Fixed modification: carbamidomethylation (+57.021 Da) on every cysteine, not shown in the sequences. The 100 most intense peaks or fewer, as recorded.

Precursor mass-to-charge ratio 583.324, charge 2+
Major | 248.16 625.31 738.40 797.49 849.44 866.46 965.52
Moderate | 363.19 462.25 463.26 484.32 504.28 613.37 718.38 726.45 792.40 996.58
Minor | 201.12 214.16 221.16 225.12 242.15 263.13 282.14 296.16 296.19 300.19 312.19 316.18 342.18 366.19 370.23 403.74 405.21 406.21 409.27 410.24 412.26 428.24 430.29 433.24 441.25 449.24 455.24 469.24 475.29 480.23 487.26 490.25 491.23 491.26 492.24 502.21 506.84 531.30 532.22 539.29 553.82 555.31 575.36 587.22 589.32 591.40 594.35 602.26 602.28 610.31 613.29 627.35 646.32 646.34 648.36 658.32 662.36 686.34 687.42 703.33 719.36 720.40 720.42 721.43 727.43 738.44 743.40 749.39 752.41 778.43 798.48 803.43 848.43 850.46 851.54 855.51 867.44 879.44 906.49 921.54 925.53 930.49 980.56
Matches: {"SLVQLYVDTK": "99%"}
PTMs: none
Formula: C53H88N12O17
Calculated mass: 1164.6390 Da
Matched intensity: 48%
Backbone bonds with an ion: 7 of 9
Taxon: Mus musculus
Precursor neutral mass: 1164.633 Da
Order not shown by the fragments: S1-L2, T9-K10
Peaks accounted for:
248.16  y2
363.19  y3
462.25  y4
625.31  y5
738.40  y6
866.46  y7
965.52  y8
201.12  b2
300.19  b3
428.24  b4
720.40  y6-H2O
849.44  y7-NH3
531.30  y9-NH3^2+
410.24  b4-H2O
405.21  internal-QLY
504.28  internal-VQLY
Apparently also in the isolation window: AVAQALEVIPR, 2+, precursor 583.85. Ions: b3 242.15, b5 441.25, y4 484.32, y5 613.37, y6 726.45, y7 797.49, y9 996.58

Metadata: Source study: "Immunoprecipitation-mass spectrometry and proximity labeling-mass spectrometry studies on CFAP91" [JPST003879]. Species sampled: Mus musculus. The digest was prepared with trypsin.